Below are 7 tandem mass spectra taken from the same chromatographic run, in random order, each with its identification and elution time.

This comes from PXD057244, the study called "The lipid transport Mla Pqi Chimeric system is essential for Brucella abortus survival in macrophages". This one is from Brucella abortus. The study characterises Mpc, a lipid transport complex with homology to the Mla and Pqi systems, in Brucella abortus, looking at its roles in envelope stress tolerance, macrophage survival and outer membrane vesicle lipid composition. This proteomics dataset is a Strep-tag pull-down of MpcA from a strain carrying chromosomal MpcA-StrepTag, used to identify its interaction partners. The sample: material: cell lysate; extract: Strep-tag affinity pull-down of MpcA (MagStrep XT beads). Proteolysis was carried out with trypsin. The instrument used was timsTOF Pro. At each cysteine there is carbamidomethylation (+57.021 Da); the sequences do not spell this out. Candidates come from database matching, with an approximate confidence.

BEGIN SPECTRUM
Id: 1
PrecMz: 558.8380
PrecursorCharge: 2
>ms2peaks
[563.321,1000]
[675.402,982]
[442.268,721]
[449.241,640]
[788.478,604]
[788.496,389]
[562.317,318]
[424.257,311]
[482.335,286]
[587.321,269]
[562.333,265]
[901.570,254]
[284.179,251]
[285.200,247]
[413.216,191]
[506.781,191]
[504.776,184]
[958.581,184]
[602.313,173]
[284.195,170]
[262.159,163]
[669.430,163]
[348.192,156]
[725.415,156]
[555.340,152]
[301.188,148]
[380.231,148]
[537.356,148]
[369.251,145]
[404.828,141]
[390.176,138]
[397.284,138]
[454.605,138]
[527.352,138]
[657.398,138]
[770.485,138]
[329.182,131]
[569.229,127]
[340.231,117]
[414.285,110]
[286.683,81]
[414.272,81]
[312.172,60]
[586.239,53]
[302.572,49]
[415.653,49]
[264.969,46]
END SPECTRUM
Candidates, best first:
- GTGLLILTSGGK (confidence 99%)
Matched peaks: 348.192 y4 | 449.241 y5 +T | 562.317 y6 +L | 675.402 y7 +I | 788.496 y8 +L | 901.570 y9 +L | 958.581 y10 +G | 329.182 b4 | 442.268 b5 +L | 555.340 b6 +I | 657.398 y7-H2O | 770.485 y8-H2O | 424.257 b5-H2O | 301.188 a4 | 414.272 a5 | 527.352 a6 | 284.195 internal-GLL | 397.284 internal-GLLI
Elution time: 37.4 minutes

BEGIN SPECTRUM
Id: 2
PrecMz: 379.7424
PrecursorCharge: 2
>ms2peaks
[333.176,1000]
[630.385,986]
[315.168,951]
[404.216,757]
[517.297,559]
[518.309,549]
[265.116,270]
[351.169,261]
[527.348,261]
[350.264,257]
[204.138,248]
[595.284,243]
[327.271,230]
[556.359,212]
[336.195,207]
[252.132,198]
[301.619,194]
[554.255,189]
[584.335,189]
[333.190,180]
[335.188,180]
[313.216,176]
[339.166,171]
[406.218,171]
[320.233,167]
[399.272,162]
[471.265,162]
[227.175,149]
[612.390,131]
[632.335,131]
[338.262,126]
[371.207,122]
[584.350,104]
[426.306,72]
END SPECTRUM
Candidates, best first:
- KLLAEGK (confidence 98%)
Matched peaks: 204.138 y2 +GK | 333.176 y3 +E | 404.216 y4 +A | 517.297 y5 +L | 630.385 y6 +L | 426.306 b4 | 315.168 y3-H2O | 327.271 a3 | 227.175 internal-LL
Elution time: 8.0 minutes

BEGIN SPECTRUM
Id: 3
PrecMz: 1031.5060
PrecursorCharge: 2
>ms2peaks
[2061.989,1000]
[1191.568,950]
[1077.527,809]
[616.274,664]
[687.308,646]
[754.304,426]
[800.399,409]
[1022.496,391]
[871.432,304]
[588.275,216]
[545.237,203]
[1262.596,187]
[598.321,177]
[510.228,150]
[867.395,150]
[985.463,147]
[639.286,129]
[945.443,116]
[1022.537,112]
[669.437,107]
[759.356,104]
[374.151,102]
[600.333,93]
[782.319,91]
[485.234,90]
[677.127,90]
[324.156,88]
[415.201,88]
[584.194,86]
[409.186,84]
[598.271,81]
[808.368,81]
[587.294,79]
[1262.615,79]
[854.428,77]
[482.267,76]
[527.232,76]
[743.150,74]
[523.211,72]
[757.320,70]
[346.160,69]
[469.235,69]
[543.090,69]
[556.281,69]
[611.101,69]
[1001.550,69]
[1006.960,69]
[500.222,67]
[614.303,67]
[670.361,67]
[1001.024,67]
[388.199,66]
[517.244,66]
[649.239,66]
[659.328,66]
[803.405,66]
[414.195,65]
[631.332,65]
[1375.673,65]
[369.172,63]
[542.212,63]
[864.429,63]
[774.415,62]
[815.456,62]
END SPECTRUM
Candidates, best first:
- AMAAAEAAIANPLLDETSM[+15.9949]R (confidence 99%)
Matched peaks: 409.186 y3 +SM[+15.9949]R | 510.228 y4 +T | 639.286 y5 +E | 754.304 y6 +D | 867.395 y7 +L | 1077.527 y9 +PL | 1191.568 y10 +N | 1262.596 y11 +A | 1375.673 y12 +I | 545.237 b6 | 616.274 b7 +A | 687.308 b8 +A | 800.399 b9 +I | 871.432 b10 +A | 985.463 b11 +N | 527.232 b6-H2O | 598.271 b7-H2O | 517.244 a6 | 588.275 a7 | 1022.496 p-H2O²⁺ | 2061.989 p
Elution time: 40.7 minutes

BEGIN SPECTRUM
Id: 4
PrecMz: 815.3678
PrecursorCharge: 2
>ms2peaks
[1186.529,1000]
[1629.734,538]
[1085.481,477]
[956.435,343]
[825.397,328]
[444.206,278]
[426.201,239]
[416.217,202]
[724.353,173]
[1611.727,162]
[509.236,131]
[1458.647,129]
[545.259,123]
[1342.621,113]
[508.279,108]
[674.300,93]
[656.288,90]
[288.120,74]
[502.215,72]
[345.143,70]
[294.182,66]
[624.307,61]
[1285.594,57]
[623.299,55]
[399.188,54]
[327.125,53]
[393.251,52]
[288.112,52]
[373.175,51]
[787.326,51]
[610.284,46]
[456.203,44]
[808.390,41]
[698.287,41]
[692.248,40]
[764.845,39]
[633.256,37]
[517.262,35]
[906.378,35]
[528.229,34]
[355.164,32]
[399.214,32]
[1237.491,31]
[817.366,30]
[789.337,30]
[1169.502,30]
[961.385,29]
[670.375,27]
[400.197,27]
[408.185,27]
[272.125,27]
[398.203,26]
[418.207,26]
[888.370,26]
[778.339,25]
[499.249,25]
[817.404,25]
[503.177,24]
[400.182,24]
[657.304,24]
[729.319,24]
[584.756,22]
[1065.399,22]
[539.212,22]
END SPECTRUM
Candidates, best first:
- TADGVTEMTTDDVFK (confidence 99%)
Matched peaks: 294.182 y2 +FK | 393.251 y3 +V | 508.279 y4 +D | 623.299 y5 +D | 724.353 y6 +T | 825.397 y7 +T | 956.435 y8 +M | 1085.481 y9 +E | 1186.529 y10 +T | 1285.594 y11 +V | 1342.621 y12 +G | 729.319 y13²⁺ +D | 764.845 y14²⁺ +A | 288.120 b3 +TAD | 345.143 b4 +G | 444.206 b5 +V | 545.259 b6 +T | 674.300 b7 +E | 906.378 b9 +MT | 1237.491 b12 +TDD | 1169.502 y10-NH3 | 584.756 y10-H2O²⁺ | 327.125 b4-H2O | 426.201 b5-H2O | 656.288 b7-H2O | 787.326 b8-H2O | 888.370 b9-H2O | 416.217 a5 | 517.262 a6 | 1629.734 p | 272.125 internal-DGV | 373.175 internal-DGVT
Elution time: 35.0 minutes

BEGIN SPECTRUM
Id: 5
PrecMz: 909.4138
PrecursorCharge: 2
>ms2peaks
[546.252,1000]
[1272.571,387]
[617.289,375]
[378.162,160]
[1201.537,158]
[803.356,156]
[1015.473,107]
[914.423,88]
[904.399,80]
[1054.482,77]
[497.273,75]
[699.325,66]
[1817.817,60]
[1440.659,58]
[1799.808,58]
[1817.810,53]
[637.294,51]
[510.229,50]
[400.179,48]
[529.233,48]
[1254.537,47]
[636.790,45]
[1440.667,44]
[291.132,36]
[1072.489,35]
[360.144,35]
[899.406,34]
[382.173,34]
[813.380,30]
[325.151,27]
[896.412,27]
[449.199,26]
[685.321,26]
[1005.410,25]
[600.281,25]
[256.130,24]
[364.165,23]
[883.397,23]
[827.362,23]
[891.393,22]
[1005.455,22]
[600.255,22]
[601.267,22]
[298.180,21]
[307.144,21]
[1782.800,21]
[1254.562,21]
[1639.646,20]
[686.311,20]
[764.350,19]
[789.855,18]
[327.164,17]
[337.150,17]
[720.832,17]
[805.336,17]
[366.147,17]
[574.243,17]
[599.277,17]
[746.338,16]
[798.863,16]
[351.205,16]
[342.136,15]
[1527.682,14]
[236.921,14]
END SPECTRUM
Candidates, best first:
- APVTGASDNTTGEAPASSGQ (confidence 99%)
Matched peaks: 291.132 y3 +SGQ | 378.162 y4 +S | 449.199 y5 +A | 546.252 y6 +P | 617.289 y7 +A | 746.338 y8 +E | 803.356 y9 +G | 904.399 y10 +T | 1005.455 y11 +T | 497.273 b6 | 699.325 b8 +SD | 813.380 b9 +N | 914.423 b10 +T | 1015.473 b11 +T | 1072.489 b12 +G | 1201.537 b13 +E | 1272.571 b14 +A | 1440.659 b16 +PA | 1527.682 b17 +S | 529.233 y6-NH3 | 599.277 y7-H2O | 600.255 y7-NH3 | 351.205 b4-H2O | 896.412 b10-H2O | 1054.482 b12-H2O | 1254.562 b14-H2O | 1817.817 p | 256.130 internal-PAS | 327.164 internal-APAS
Elution time: 15.0 minutes

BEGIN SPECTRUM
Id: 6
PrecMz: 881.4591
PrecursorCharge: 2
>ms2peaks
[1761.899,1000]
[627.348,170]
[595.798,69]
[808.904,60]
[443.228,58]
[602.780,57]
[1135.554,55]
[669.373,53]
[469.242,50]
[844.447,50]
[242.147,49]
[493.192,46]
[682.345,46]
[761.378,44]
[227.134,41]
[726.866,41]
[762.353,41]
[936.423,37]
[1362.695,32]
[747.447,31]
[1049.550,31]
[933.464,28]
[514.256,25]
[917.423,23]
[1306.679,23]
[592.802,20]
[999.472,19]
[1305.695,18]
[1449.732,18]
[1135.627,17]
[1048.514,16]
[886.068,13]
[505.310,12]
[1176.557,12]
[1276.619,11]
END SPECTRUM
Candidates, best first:
- IQASGGLSDADIEKMVK (confidence 99%)
Matched peaks: 505.310 y4 | 747.447 y6 +IE | 1048.514 y9 +DAD | 1135.554 y10 +S | 1305.695 y12 +GL | 1362.695 y13 +G | 1449.732 y14 +S | 242.147 b2 +IQ | 514.256 b6 | 627.348 b7 +L | 844.447 y7-H2O | 1761.899 p
Elution time: 34.6 minutes

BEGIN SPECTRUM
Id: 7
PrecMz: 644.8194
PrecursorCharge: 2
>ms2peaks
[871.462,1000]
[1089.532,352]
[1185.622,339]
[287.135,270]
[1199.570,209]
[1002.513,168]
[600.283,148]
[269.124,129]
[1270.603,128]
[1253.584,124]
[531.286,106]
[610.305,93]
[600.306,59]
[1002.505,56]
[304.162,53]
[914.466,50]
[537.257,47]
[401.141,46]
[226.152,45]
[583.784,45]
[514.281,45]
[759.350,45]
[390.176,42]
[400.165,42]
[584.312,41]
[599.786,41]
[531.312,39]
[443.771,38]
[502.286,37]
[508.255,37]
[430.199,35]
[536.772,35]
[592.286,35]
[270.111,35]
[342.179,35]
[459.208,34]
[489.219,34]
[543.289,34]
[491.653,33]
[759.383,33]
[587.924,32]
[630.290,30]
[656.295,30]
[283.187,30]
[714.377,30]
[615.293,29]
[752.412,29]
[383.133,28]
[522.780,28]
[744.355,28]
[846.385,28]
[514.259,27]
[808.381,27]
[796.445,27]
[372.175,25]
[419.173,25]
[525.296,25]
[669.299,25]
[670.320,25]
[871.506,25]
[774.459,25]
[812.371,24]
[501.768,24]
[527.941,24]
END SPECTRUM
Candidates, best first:
- AQSMPKDNIER (confidence 99%)
Matched peaks: 304.162 y2 +ER | 531.286 y4 +NI | 871.462 y7 +PKD | 1002.505 y8 +M | 1089.532 y9 +S | 287.135 b3 +AQS | 514.259 y4-NH3 | 1199.570 y10-H2O | 269.124 b3-H2O | 270.111 b3-NH3 | 400.165 b4-H2O
Elution time: 12.2 minutes